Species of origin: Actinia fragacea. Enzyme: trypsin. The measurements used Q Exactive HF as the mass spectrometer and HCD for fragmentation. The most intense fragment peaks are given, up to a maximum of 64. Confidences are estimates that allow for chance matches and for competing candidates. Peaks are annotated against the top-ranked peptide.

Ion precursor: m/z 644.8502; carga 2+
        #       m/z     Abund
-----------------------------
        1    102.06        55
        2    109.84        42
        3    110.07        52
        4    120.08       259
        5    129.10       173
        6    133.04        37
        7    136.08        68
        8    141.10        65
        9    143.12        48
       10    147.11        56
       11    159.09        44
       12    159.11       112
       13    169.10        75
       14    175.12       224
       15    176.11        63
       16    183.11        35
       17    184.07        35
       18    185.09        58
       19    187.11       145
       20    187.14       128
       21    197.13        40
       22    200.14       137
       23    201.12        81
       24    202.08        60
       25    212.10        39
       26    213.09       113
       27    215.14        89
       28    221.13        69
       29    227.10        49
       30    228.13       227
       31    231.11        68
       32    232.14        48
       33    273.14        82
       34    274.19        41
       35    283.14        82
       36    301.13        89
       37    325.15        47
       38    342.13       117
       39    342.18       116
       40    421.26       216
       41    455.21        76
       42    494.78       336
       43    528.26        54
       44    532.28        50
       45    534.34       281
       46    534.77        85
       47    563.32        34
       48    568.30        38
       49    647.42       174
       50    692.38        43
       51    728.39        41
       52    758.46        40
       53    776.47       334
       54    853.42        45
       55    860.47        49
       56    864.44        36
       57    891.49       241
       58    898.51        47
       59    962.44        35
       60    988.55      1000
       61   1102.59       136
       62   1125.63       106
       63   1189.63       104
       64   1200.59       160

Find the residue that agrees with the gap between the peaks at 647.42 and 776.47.
A residue mass of 129.04, that of glutamate (E), matches the observed gap of 129.05.

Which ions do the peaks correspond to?
y1 175.12, y2 274.19, y3 421.26, y4 534.34, y5 647.42, y6 776.47, y7 891.49, y8 988.55, y8^2 494.78, y9 1102.59, y10 1189.63, b2 187.11, y6-H2O 758.46, b2-H2O 169.10, b3-H2O 283.14, a2 159.11, int. SN-H2O 184.07, int. PD-CO 185.09, int. SN 202.08, int. NP 212.10, int. PD 213.09, int. PDE 342.13, int. PDEI 455.21, int. PDEII 568.30, imm E 102.06, imm F 120.08

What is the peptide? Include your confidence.
1. VSNPDEIIFVR	99%

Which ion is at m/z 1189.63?
The signal at m/z 1189.63 corresponds to y10, namely the last 10 residues (SNPDEIIFVR), charge 1+.

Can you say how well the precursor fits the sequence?
Theoretical m/z 644.8484; mass error +2.7 ppm.